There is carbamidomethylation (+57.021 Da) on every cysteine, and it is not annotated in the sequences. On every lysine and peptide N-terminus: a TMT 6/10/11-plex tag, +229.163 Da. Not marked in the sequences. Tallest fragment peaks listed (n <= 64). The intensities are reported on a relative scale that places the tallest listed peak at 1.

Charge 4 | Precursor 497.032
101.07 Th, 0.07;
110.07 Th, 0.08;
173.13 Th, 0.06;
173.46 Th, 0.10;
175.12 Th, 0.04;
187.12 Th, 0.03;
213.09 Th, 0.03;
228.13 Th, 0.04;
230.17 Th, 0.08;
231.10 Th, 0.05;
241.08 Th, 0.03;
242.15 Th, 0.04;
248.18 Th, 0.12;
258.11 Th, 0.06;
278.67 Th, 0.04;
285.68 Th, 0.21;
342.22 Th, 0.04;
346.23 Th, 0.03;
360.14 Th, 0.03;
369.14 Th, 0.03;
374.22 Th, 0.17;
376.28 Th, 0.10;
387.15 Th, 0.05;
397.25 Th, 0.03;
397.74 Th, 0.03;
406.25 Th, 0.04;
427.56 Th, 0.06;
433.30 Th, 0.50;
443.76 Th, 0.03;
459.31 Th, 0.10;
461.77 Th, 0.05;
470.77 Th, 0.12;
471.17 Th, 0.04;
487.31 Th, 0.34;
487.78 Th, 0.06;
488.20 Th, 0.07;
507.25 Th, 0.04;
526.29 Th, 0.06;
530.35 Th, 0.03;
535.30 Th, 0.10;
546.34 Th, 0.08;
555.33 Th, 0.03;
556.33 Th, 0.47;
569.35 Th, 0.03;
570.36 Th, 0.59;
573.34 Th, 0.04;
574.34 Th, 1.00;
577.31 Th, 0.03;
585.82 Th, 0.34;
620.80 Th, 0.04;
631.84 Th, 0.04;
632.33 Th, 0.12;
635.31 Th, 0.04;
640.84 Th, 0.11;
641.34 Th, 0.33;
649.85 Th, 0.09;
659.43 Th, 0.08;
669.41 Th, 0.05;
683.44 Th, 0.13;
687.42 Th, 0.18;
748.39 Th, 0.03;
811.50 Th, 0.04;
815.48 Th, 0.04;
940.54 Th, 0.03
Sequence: GSISIQTEEQIHGK
Confidence: 0.99
Calculated mass: 1984.0995 Da; Bonds covered: 12 of 13; Source protein: Semenogelin-2 (SEMG2, Q02383); Position in protein: 372-385; Residues whose order the peaks leave open: G1-S2
Peak assignments: b(4)+ at 574.34; y(3)+ at 570.36; y(2)+ at 433.30; b(4)-H2O+ at 556.33; y(8)++ at 585.82; b(3)+ at 487.31; y(9)-NH3++ at 641.34; y(3)++ at 285.68; b(5)+ at 687.42; b(2)+ at 374.22; y(4)+ at 683.44; y(6)++ at 470.77; y(9)-H2O++ at 640.84; y(7)++ at 535.30; a(3)+ at 459.31; y(1)+ at 376.28; y(9)++ at 649.85; immonium H at 110.07; tag ion at 230.17; a(5)+ at 659.43; a(4)+ at 546.34; immonium Q at 101.07; QTEE internal at 488.20; EQ internal at 258.11; y(7)-H2O++ at 526.29; b(5)-H2O+ at 669.41; y(6)-H2O++ at 461.77; TE internal at 231.10; EEQ internal at 387.15; y(4)++ at 342.22; y(5)+ at 811.50; IQ internal at 242.15; b(6)+ at 815.48; y(5)++ at 406.25; TE-H2O internal at 213.09; a(2)+ at 346.23; TEE internal at 360.14; y(6)+ at 940.54; y(8)-NH3++ at 577.31; EEQ-H2O internal at 369.14; y(5)-NH3++ at 397.74

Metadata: The material is from Homo sapiens. The sample: material: sperm from semen; clinical group: normal. The digest was prepared with trypsin. Mass spectrometer Orbitrap Fusion, fragmentation HCD.